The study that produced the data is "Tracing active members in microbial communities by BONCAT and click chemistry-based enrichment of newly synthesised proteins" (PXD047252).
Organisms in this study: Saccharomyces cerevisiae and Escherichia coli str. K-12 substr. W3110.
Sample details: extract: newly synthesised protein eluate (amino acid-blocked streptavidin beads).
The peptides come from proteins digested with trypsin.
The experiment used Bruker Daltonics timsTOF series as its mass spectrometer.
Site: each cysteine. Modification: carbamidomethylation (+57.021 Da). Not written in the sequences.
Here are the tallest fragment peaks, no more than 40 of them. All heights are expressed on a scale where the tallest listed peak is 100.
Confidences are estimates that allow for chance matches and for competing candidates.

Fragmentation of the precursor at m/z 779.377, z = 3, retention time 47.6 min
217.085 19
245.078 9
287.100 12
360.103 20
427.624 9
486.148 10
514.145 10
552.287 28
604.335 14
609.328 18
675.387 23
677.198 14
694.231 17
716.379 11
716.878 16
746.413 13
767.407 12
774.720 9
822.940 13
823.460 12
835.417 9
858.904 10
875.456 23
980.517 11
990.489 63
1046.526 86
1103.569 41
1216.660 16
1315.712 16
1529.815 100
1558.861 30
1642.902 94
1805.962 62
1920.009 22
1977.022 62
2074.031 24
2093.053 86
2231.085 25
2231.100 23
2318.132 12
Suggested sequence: DEDGNYLVDVILDEAANKGTGK [99%]
Elemental formula: C99H158N26O39 | Theoretical neutral mass: 2335.1179 Da | Matched intensity: 72% | Bond coverage: 14 of 21 | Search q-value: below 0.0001 | Measured neutral mass: 2335.109 Da | Residues whose order the peaks leave open: D1-E2, V8-D9, N17-K22
Identified fragments:
217.085: a2
245.078: b2
287.100: internal DGN
360.103: b3
514.145: b5-NH3
552.287: y11^2+
604.335: y6
675.387: y7
677.198: b6-NH3
694.231: b6
746.413: y8
875.456: y9
980.517: y19-NH3^2+
990.489: y10
1046.526: y20^2+
1103.569: y11
1216.660: y12
1315.712: y13
1529.815: y15
1642.902: y16
1805.962: y17
1920.009: y18
1977.022: y19
2074.031: y20-H2O